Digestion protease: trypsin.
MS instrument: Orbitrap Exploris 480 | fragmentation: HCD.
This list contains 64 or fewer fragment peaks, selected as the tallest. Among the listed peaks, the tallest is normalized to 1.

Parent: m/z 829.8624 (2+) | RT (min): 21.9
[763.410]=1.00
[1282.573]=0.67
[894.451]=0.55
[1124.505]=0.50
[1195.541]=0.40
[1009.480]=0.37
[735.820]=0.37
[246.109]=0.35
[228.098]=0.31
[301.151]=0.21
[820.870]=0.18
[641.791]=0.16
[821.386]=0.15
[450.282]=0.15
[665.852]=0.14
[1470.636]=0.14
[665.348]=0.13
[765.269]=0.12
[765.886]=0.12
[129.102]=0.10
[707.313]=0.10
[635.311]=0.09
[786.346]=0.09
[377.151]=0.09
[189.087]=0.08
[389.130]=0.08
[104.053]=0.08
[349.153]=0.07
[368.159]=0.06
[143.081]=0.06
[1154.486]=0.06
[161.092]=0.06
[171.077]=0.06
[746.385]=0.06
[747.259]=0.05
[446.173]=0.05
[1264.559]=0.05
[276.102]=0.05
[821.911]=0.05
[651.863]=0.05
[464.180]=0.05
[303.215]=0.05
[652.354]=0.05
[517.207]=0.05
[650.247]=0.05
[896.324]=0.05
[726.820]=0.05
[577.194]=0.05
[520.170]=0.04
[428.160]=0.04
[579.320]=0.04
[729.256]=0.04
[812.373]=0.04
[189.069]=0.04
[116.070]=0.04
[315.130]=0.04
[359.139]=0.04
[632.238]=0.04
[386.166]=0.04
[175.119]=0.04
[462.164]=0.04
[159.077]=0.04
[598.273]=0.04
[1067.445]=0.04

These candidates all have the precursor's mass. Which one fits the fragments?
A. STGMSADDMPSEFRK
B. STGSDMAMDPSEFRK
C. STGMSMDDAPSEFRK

It's A: STGMSADDMPSEFRK. b and y ions matched to peaks: 21 for A, 13 for B and 17 for C.

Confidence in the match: 99%
Identified fragments:
303.215	y2
450.282	y3
579.320	y4
763.410	y6
894.451	y7
1009.480	y8
1124.505	y9
1195.541	y10
598.273	y10^2
1282.573	y11
641.791	y11^2
707.313	y12^2
1470.636	y13
735.820	y13^2
786.346	y14^2
189.087	b2
246.109	b3
377.151	b4
464.180	b5
650.247	b7
765.269	b8
129.102	y1-18
746.385	y6-17
1264.559	y11-18
726.820	y13-18^2
171.077	b2-18
228.098	b3-18
359.139	b4-18
446.173	b5-18
517.207	b6-18
632.238	b7-18
747.259	b8-18
161.092	a2
349.153	a4
159.077	internal-TG
189.069	internal-GM
276.102	internal-GMS
389.130	internal-SADD
104.053	imm(M)